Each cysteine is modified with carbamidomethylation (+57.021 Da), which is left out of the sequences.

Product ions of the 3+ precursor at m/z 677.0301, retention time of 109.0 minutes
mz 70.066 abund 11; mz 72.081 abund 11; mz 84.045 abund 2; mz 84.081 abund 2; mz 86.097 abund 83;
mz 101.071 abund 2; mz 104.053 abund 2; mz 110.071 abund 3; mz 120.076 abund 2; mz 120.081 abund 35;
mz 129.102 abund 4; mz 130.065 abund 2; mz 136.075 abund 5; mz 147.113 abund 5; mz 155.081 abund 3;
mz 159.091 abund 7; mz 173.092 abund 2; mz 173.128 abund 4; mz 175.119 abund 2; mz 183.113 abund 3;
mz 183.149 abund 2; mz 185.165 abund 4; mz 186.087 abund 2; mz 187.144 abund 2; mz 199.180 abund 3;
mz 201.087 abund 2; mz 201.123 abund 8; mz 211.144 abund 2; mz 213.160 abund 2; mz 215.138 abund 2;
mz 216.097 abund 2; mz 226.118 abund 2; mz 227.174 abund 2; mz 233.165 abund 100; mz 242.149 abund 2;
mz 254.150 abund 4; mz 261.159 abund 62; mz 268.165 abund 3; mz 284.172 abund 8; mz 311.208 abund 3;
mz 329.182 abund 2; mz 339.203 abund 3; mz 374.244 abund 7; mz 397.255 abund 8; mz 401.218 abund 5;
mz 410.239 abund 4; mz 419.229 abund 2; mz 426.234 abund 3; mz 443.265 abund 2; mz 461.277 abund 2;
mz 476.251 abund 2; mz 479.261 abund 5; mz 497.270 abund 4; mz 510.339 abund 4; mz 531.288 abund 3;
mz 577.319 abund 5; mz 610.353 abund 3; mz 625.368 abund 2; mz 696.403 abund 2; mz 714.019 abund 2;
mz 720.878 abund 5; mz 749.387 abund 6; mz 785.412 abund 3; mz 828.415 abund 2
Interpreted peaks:
m/z 147.113: y1 +K
m/z 284.172: y2 +H
m/z 397.255: y3 +L
m/z 510.339: y4 +I
m/z 625.368: y5 +D
m/z 696.403: y6 +A
m/z 720.878: y13 2+
m/z 749.387: y14 2+ +G
m/z 828.415: y16 2+ +SA
m/z 261.159: b2 +FI
m/z 374.244: b3 +I
m/z 461.277: b4 +S
m/z 129.102: y1-H2O
m/z 443.265: b4-H2O
m/z 233.165: a2
m/z 155.081: internal GP
m/z 173.128: internal IS-CO
m/z 183.113: internal IS-H2O
m/z 183.149: internal PL-CO
m/z 186.087: internal GQ
m/z 199.180: internal II-CO
m/z 201.123: internal IS
m/z 211.144: internal PL
m/z 216.097: internal SAG
m/z 226.118: internal AGP
m/z 227.174: internal II
m/z 242.149: internal LAG
m/z 268.165: internal GPL
m/z 329.182: internal ISAG
m/z 339.203: internal AGPL
m/z 479.261: internal DILH
m/z 70.066: imm(P)
m/z 84.045: imm(Q-NH3)
m/z 84.081: imm(K-NH3)
m/z 86.097: imm(L/I)
m/z 101.071: imm(Q)
m/z 110.071: imm(H)
m/z 120.081: imm(F)
m/z 136.075: imm(Y)
Match: FIISAGPLAGQDYADILHK [near certain, 99%]
Calculated mass: 2028.0680 Da; Bonds covered: 11 of 18; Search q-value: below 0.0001; Protein: D-lactaldehyde dehydrogenase (CNAG_02182, J9VN11); Location: 268-286; Species: Cryptococcus neoformans; Order taken from the database: F1-I2, P7-Y13

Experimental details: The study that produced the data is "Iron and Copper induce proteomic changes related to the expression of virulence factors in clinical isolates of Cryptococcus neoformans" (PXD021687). Source organism: Cryptococcus neoformans VNI. Sample conditions: strain: clinical isolate 2807 (VNI); material: cytoplasmic protein extract of yeast cells; medium: minimal medium. The proteins underwent trypsin digestion. The measurements were made on Q Exactive HF.